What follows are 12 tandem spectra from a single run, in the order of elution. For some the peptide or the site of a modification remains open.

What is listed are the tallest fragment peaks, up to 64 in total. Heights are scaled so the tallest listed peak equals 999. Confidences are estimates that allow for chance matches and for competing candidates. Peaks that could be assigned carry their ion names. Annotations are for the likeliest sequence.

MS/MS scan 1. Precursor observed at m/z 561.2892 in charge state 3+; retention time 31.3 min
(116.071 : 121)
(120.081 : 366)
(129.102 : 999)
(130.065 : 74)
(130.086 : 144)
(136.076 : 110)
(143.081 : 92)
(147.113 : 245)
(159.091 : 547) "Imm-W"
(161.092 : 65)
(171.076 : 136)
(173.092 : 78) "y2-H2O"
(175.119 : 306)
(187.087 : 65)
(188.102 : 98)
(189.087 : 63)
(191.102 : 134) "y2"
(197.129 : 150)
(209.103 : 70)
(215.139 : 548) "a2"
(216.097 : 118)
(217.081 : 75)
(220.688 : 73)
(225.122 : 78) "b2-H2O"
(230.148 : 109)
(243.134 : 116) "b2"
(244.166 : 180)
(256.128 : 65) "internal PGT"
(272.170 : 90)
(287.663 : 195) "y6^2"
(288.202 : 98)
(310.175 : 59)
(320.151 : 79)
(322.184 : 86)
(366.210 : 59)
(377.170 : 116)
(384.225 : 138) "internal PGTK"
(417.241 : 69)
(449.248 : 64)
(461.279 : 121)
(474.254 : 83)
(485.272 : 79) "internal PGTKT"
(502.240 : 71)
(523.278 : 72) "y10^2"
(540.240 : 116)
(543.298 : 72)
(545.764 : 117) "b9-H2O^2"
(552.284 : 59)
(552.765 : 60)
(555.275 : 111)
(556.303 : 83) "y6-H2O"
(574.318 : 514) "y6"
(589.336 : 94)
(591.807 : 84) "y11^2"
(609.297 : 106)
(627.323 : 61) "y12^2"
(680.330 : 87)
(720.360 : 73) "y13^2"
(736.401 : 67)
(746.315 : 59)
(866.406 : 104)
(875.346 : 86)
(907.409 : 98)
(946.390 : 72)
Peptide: ELWAHKEVDPGTKTA
Conf.: fairly high
PTMs: none
Source protein: LIM domain-containing protein 2 (LIMD2, Q9BT23)
Measured neutral mass: 1680.846 Da
Order not shown by the fragments: E1-L2, K6-D9, P10-K13, T14-A15

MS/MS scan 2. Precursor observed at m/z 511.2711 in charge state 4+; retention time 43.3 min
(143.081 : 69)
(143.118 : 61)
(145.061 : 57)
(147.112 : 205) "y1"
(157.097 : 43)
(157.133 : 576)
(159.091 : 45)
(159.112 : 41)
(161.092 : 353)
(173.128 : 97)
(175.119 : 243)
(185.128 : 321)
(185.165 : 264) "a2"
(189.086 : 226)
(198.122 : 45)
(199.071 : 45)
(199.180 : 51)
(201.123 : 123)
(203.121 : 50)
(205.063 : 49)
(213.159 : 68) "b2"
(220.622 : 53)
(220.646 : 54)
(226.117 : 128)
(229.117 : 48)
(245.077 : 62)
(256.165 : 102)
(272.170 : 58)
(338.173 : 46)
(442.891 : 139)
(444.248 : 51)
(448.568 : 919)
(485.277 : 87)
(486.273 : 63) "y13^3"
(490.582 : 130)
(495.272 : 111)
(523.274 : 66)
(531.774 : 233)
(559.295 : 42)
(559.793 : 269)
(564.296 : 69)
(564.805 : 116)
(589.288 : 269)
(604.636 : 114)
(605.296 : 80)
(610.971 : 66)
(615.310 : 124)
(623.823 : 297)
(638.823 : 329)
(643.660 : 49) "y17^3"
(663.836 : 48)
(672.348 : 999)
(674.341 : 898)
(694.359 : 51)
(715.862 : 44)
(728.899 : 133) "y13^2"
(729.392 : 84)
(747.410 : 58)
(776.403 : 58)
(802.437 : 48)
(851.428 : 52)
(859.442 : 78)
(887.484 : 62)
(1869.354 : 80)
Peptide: IVEDEPNKICEADRVAIK
Conf.: fairly high
PTMs: none
Source protein: Exportin-2 (CSE1L, P55060)
Measured neutral mass: 2041.055 Da
Order not shown by the fragments: E3-E5, P6-I17

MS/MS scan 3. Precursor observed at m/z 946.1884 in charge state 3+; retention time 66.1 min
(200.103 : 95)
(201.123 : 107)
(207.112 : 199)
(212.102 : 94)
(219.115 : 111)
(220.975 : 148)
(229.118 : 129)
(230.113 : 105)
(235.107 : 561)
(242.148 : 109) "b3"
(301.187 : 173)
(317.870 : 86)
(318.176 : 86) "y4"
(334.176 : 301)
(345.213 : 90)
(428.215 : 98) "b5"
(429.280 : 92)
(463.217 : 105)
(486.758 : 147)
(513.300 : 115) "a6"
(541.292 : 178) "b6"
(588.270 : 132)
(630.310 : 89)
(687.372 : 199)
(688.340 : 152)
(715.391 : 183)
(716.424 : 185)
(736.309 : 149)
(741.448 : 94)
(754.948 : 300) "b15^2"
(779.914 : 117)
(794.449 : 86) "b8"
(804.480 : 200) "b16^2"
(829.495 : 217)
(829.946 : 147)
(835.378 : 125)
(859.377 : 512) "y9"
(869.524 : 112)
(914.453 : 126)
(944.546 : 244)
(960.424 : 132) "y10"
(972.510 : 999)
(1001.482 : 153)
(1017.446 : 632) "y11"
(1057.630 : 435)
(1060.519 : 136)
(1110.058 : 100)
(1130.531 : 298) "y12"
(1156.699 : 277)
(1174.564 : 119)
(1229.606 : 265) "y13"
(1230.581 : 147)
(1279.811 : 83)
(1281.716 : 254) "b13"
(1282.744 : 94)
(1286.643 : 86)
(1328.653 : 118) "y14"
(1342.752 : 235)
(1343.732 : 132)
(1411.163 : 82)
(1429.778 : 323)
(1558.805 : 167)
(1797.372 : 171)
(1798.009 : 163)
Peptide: GALEGLPRPPPPVKVVVLGTPAEEDGGGK
Conf.: fairly high
PTMs: none
Source protein: Xaa-Arg dipeptidase (PM20D2, Q8IYS1)
Measured neutral mass: 2835.543 Da
Order not shown by the fragments: G1-L3, E4-G5, P7-R8, P9-V13, K14-V15, P21-D25, G26-K29

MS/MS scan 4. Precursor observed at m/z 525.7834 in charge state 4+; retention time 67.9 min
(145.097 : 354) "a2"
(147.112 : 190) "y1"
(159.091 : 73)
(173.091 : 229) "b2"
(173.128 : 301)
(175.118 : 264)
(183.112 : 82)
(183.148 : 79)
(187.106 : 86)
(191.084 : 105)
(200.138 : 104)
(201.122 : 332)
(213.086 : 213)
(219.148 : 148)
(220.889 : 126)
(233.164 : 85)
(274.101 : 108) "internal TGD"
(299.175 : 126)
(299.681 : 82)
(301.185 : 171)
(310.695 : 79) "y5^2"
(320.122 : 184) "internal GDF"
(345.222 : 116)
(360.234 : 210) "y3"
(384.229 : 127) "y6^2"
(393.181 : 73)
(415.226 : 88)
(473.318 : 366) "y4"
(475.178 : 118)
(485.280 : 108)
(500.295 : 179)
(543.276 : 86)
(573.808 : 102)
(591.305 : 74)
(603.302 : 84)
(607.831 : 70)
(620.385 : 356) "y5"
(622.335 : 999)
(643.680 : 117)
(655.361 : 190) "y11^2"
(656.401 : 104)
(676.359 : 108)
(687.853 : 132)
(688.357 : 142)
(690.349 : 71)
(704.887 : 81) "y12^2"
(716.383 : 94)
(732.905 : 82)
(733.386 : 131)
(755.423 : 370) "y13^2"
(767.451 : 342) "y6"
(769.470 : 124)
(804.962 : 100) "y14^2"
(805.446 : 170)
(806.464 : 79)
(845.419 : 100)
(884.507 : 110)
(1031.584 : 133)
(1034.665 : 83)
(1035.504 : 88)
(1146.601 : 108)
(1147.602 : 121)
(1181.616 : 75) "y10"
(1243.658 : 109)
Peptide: ATGDFVTVKDGEIFFLGRK
Conf.: high
PTMs: none
Source protein: Beta-alanine-activating enzyme (AASDH, Q4L235)
Measured neutral mass: 2099.104 Da
Order not shown by the fragments: A1-T2, G3-F5, D10-I13, G17-R18

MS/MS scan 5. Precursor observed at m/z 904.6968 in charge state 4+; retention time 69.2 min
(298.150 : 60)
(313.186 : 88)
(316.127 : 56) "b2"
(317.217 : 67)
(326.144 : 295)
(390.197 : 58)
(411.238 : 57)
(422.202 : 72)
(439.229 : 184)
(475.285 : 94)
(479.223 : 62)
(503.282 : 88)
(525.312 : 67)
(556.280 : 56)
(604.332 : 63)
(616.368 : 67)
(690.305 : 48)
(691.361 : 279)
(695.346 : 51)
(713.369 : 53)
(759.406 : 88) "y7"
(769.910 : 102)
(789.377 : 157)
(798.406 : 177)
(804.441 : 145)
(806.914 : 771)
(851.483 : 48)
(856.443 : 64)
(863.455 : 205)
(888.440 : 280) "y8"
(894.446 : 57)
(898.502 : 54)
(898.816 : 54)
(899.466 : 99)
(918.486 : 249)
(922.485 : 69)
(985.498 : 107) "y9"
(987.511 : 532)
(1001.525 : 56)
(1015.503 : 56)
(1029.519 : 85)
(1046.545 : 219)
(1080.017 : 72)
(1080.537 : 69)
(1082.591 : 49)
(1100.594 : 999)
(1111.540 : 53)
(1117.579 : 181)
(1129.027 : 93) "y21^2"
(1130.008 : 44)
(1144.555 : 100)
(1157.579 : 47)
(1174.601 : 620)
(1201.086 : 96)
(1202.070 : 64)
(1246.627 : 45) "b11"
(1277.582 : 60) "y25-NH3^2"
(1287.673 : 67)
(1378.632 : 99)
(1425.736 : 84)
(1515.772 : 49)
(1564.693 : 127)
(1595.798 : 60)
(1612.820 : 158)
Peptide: EWIKPIMFSGGIGSM(ox)EADHISKEAPEPGMEVVK
Conf.: low
Measured neutral mass: 3614.758 Da

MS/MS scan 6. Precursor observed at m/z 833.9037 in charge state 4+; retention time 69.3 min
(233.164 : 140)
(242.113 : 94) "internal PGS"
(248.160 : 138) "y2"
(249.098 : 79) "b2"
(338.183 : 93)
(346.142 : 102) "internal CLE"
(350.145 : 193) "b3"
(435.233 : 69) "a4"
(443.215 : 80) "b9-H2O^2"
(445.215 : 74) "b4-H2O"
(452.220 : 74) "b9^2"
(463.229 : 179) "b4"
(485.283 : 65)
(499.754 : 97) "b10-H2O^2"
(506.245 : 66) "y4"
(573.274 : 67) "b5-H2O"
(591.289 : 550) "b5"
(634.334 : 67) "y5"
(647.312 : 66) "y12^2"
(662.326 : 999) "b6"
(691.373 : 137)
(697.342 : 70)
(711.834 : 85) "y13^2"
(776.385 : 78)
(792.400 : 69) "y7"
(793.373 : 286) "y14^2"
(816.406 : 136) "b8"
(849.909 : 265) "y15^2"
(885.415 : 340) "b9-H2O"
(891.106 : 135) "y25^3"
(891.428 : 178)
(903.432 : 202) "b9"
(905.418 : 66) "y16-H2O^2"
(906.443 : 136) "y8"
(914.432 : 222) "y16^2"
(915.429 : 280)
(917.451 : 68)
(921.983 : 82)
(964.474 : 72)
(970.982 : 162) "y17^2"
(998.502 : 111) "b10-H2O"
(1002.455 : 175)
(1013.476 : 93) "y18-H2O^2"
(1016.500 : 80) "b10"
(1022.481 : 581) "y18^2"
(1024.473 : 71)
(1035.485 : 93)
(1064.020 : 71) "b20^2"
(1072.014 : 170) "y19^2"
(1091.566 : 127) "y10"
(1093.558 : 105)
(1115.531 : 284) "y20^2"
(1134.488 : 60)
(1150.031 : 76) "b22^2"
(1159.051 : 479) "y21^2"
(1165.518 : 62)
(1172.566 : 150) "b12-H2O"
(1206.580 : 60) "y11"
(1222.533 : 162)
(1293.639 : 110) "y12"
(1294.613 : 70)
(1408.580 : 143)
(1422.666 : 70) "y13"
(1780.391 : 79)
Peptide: (pyro)-QHTLQAPGSISSVCLELYESDGKNSAKEETK
Conf.: high
PTMs: cyclisation to pyroglutamate on the N-terminus
Source protein: Heat shock 70 kDa protein 14 (HSPA14, Q0VDF9)
Measured neutral mass: 3331.586 Da
Order not shown by the fragments: Q1-H2, P7-G8, S25-A26, T30-K31

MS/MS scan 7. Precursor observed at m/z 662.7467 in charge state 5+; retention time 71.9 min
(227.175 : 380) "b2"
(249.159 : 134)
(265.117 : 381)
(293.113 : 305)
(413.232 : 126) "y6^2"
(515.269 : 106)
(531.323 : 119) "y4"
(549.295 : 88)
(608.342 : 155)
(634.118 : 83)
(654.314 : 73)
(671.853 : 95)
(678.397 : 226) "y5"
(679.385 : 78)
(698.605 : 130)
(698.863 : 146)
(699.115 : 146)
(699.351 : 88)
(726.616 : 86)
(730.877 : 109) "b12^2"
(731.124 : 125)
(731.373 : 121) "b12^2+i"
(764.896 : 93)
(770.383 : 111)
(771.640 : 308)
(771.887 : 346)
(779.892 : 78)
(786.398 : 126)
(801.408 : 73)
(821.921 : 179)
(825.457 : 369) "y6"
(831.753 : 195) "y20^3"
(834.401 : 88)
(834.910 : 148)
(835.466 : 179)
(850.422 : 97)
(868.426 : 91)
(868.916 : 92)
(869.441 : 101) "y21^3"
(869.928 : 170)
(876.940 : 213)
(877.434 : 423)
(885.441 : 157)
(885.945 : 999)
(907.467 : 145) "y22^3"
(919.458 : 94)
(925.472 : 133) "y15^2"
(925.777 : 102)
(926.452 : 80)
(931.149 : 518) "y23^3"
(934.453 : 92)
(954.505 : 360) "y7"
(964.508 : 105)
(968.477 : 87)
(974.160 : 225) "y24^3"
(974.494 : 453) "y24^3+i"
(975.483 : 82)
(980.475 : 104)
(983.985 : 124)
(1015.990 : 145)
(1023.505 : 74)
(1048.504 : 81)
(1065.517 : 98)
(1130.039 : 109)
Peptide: LLYEANLPENFRRPQTDQAVEFFIRDK
Conf.: fairly high
PTMs: none
Source protein: Stromal membrane-associated protein 1 (SMAP1, Q8IYB5)
Measured neutral mass: 3308.697 Da
Order not shown by the fragments: P8-R12, R13-V20, I24-K27

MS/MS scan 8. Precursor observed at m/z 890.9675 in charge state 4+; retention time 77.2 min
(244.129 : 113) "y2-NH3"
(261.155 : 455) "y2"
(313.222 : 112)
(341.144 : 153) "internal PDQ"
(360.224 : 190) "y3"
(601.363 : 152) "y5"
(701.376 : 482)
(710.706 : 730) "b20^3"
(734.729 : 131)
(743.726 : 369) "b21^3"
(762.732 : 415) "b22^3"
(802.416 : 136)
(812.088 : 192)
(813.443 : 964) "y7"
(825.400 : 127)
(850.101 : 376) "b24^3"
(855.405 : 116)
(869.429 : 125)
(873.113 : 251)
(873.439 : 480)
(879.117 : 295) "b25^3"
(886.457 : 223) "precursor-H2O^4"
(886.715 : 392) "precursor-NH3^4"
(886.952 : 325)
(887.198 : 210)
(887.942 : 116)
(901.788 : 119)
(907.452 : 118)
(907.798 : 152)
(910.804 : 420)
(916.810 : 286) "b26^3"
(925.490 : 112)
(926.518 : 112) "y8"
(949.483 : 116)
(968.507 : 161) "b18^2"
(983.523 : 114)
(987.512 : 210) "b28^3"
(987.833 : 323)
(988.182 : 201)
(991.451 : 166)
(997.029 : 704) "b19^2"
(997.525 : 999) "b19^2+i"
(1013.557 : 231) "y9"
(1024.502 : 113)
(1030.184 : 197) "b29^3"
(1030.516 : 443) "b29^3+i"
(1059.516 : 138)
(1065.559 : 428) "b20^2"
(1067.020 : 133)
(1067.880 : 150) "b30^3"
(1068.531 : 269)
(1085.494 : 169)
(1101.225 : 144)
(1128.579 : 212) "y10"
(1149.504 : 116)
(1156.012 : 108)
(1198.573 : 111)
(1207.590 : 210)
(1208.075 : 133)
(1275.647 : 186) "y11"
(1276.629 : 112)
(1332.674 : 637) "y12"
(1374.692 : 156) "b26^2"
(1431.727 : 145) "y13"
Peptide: (ac)-AVAVGRPSNEELRNLSLSGHVGFDSLPDQLVNK
Conf.: fairly high
PTMs: acetylation on the N-terminus
Source protein: Septin-11 (SEPTIN11, Q9NVA2)
Measured neutral mass: 3559.841 Da
Order not shown by the fragments: A1-S18, P27-D28, N32-K33

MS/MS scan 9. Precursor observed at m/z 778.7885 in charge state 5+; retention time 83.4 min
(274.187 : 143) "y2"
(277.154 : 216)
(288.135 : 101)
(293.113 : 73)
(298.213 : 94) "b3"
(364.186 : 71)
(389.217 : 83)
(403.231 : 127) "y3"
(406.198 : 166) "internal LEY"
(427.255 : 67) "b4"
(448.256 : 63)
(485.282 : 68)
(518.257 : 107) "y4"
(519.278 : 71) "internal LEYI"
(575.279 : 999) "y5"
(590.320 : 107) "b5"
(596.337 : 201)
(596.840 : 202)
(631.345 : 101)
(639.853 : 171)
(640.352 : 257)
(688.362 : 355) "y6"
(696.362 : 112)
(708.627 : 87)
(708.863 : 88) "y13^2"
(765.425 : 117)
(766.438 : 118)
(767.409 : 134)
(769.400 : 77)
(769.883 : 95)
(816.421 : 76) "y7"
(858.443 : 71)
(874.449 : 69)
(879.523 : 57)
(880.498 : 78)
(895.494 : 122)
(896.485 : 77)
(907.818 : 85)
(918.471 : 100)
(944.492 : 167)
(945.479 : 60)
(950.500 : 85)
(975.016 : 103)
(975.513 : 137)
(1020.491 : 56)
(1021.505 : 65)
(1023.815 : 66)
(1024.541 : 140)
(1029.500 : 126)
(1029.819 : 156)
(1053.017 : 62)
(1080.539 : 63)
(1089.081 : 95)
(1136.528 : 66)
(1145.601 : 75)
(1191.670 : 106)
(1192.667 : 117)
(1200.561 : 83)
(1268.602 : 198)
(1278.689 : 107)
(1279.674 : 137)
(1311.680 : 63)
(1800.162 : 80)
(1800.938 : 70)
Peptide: LALEYIVPCMNKHGICVVDDFLGKETGQQIGDEVR
Conf.: fairly high
PTMs: none
Source protein: Egl nine homolog 1 (EGLN1, Q9GZT9)
Measured neutral mass: 3888.906 Da
Order not shown by the fragments: L1-L3, I6-L22, G23-Q28, V34-R35

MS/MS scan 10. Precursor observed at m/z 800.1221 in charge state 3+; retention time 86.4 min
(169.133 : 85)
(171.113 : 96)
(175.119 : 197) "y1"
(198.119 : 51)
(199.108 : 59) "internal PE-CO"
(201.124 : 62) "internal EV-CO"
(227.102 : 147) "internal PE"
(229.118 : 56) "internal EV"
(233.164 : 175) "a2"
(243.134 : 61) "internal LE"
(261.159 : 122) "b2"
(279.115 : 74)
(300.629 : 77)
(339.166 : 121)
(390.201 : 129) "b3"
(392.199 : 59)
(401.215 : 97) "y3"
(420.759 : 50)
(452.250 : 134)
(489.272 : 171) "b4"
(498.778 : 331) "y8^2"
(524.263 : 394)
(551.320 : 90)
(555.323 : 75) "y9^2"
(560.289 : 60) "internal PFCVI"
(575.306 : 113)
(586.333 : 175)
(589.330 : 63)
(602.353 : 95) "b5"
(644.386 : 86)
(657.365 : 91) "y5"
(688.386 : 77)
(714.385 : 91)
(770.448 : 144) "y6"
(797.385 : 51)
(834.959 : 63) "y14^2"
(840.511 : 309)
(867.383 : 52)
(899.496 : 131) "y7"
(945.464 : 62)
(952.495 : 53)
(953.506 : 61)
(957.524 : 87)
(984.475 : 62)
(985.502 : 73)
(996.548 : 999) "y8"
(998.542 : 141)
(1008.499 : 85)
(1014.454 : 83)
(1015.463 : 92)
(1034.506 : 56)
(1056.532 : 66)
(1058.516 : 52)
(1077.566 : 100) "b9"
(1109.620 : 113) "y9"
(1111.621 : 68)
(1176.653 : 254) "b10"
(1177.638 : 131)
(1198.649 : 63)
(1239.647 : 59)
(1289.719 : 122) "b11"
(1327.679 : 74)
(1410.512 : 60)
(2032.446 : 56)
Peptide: FLEVIKPFCVILPEIQKPER
Conf.: high
PTMs: none
Source protein: Protein transport protein Sec61 subunit alpha isoform 1 (SEC61A1, P61619)
Measured neutral mass: 2397.344 Da
Order not shown by the fragments: F1-L2, P7-C9, Q16-K17, P18-E19

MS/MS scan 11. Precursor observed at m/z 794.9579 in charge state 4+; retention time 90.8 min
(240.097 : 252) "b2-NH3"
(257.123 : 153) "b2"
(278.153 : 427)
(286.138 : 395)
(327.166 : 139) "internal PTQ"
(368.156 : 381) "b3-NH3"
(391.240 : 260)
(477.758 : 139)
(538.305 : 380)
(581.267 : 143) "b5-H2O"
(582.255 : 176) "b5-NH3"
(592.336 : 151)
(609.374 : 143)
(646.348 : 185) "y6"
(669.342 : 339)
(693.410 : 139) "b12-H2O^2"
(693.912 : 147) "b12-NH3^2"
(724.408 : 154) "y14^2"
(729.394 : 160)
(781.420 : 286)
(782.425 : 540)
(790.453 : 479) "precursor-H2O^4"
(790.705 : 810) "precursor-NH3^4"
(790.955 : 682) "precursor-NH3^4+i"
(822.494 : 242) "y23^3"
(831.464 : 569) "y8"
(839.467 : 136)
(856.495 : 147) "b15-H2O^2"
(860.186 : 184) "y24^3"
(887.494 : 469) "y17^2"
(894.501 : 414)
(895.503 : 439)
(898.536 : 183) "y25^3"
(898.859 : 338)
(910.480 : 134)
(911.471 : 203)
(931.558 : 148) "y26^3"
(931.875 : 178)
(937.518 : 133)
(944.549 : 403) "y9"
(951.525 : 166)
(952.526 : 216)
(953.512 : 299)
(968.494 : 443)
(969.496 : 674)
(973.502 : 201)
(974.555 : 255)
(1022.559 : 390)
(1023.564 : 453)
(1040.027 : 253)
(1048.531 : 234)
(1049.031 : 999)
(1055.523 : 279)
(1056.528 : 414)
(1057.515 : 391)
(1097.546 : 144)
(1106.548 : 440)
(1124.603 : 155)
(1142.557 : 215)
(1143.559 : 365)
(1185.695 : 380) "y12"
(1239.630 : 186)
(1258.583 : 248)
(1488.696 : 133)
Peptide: QQQVDIPLRLLVPTQYVGAIIGKEGATIR
Conf.: fairly high
PTMs: none
Source protein: Insulin-like growth factor 2 mRNA-binding protein 1 (IGF2BP1, Q9NZI8)
Measured neutral mass: 3175.802 Da
Order not shown by the fragments: P7-V12, P13-Q15, Y16-V17, G18-I20, G22-K23, E24-R29

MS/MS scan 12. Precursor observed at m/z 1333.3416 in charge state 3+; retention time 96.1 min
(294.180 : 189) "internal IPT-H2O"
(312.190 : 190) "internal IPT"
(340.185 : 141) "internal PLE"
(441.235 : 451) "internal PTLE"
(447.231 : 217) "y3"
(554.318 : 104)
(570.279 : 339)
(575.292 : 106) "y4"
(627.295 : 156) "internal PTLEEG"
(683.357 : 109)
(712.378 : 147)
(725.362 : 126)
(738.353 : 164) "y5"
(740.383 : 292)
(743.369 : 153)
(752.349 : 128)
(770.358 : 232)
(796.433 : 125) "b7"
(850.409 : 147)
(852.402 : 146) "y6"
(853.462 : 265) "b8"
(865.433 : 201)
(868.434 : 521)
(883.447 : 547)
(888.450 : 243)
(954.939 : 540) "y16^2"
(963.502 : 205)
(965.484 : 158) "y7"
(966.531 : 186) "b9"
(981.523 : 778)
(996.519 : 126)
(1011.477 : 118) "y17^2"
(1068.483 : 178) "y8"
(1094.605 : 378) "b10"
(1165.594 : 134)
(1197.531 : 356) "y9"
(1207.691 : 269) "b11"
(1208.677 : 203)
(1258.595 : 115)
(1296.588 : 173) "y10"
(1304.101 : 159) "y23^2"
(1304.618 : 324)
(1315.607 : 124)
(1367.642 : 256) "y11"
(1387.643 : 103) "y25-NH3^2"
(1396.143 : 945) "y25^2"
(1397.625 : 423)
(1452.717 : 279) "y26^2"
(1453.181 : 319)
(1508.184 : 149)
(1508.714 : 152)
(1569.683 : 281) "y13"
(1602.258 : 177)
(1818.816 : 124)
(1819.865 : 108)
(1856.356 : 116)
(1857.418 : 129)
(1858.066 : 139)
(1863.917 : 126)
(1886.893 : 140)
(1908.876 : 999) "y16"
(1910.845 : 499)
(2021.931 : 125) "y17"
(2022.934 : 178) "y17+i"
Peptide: IIPTLEEGLQLPSPTATSQLPLESDAVECLNYQHYK
Conf.: fairly high
PTMs: none
Source protein: Heterogeneous nuclear ribonucleoprotein K (HNRNPK, P61978)
Measured neutral mass: 3997.003 Da
Order not shown by the fragments: I1-E7, P12-S13, P14-Q19, P21-E23, S24-D25, H34-K36

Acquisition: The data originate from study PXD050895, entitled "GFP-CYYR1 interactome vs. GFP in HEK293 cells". Sample from Homo sapiens. Peptides were generated by digestion with trypsin. Mass spectrometer Q Exactive HF-X, fragmentation HCD.